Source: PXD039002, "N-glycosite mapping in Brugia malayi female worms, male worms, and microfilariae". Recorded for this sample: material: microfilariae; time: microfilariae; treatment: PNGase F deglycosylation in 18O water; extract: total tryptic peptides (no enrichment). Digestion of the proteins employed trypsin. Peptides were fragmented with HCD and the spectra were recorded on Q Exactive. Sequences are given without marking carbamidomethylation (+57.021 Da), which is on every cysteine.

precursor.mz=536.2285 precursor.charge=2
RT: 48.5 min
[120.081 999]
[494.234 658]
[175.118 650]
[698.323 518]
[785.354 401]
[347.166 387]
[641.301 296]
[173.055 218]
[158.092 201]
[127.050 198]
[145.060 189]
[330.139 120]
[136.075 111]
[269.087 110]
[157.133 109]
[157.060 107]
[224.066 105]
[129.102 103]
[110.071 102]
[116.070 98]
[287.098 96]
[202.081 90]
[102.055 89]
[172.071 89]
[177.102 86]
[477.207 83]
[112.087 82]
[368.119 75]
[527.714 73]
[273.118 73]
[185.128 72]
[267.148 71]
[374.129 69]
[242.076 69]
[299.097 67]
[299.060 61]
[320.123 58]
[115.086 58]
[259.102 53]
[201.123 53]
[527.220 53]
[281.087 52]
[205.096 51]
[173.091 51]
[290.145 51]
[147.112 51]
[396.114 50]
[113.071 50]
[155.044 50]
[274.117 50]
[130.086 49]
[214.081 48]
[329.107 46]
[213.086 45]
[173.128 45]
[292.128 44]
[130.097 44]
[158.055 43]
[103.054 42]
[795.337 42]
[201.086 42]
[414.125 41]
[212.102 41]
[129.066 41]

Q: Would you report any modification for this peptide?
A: No.

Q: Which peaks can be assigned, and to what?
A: 175.118 [y1], 290.145 [y2], 347.166 [y3], 494.234 [y4], 641.301 [y5], 698.323 [y6], 785.354 [y7], 173.055 [b2], 287.098 [b3], 374.129 [b4], 158.092 [y1-NH3], 273.118 [y2-NH3], 330.139 [y3-NH3], 477.207 [y4-NH3], 155.044 [b2-H2O], 269.087 [b3-H2O], 414.125 [b5-NH3], 145.060 [a2], 259.102 [a3], 527.220 [precursor-H2O 2+], 527.714 [precursor-NH3 2+], 172.071 [internal GN], 177.102 [internal GF-CO], 202.081 [internal NS], 205.096 [internal GF], 274.117 [internal SGF-H2O], 292.128 [internal SGF], 320.123 [internal FGD], 112.087 [Imm-R-NH3], 120.081 [Imm-F]

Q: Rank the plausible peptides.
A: DGNSGFFGDR
Reliability: 99%
Alternative assignments: none

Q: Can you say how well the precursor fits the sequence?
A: The deviation from the calculated m/z of 536.2281 is +0.7 ppm.

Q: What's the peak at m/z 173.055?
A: The peak at m/z 173.055 belongs to b2, i.e. the first 2 residues (DG), charge 1+.